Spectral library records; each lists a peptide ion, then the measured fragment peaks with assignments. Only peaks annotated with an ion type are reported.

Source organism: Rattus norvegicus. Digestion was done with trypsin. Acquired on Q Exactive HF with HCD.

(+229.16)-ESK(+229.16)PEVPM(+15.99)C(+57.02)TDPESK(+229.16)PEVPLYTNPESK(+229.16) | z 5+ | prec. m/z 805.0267
> 136.076 <30> = imm(Y)
> 183.149 <7> = int PL-CO
> 199.109 <9> = int PE-CO
> 211.145 <10> = int PL
> 227.103 <16> = int PE
> 230.171 <15> = cleaved tag
> 326.172 <5> = int PEV
> 336.201 <13> = y4-H2O++
> 345.205 <69> = y4++
> 374.207 <7> = int PLY
> 376.276 <18> = y1
> 463.308 <41> = y2
> 515.303 <10> = b5++
> 564.838 <36> = b6++
> 574.342 <6> = y3-H2O
> 592.352 <22> = y3
> 621.202 <7> = int PM(+15.99)C(+57.02)TD
> 671.394 <12> = y4-H2O
> 686.880 <6> = b8++
> 687.381 <6> = b8++ M+1
> 689.405 <100> = y4
> 786.418 <8> = y5-NH3
> 807.087 <24> = b15+++
> 874.936 <40> = b11++
> 882.457 <11> = b17+++
> 904.495 <7> = y6
> 915.481 <50> = b18+++
> 985.521 <27> = b20+++
> 1039.876 <11> = b21+++
> 1073.566 <5> = b22+++
> 1128.679 <9> = b6
Match confidence: firm, 99%

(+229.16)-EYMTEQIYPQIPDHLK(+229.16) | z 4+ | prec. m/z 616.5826
> 101.072 <22> = imm(Q)
> 102.056 <28> = imm(E)
> 110.072 <27> = imm(H)
> 136.076 <33> = imm(Y)
> 230.171 <36> = cleaved tag
> 339.204 <15> = int PQI
> 359.213 <10> = b1
> 376.276 <100> = y1
> 419.757 <18> = y5++
> 489.361 <16> = y2
> 522.277 <17> = b2
> 588.851 <39> = y8++
> 626.420 <13> = y3
> 653.316 <22> = b3
> 670.384 <14> = y9++
> 736.350 <15> = b4-H2O
> 754.365 <16> = b4
> 883.407 <16> = b5
> 1011.467 <24> = b6
Match confidence: firm, 99%

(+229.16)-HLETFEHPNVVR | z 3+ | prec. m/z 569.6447
> 102.055 <7> = imm(E)
> 110.072 <92> = imm(H)
> 120.081 <22> = imm(F)
> 175.120 <22> = y1
> 212.103 <12> = int PN
> 230.171 <47> = cleaved tag
> 267.109 <5> = int EH
> 292.681 <10> = y5++
> 305.184 <4> = b3++
> 311.172 <7> = int PNV
> 346.702 <8> = b4-H2O++
> 355.710 <9> = b4++
> 361.211 <9> = y6++
> 367.229 <16> = b1
> 480.319 <6> = b2
> 487.292 <12> = y4
> 562.297 <8> = b7++
> 584.352 <100> = y5
> 692.392 <5> = b4-H2O
> 710.399 <13> = b4
> 721.409 <14> = y6
> 850.465 <10> = y7
> 857.476 <14> = b5
> 958.517 <7> = a6
> 986.511 <34> = b6
Match confidence: firm, 99%

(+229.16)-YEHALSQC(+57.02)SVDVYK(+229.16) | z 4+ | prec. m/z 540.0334
> 102.056 <16> = imm(E)
> 110.072 <100> = imm(H)
> 133.043 <9> = imm(C(cam))
> 136.076 <38> = imm(Y)
> 230.170 <54> = cleaved tag
> 330.173 <8> = b3++
> 365.690 <17> = b4++
> 376.276 <84> = y1
> 422.233 <14> = b5++
> 456.742 <9> = b6-H2O++
> 465.749 <12> = b6++
> 520.771 <16> = b7-H2O++
> 522.279 <8> = b2
> 529.778 <16> = b7++
> 638.413 <12> = y3
> 644.302 <11> = b9-H2O++
> 730.365 <12> = b4
> 753.434 <22> = y4
> 760.357 <13> = b11++
> 843.460 <12> = b5
Match confidence: firm, 99%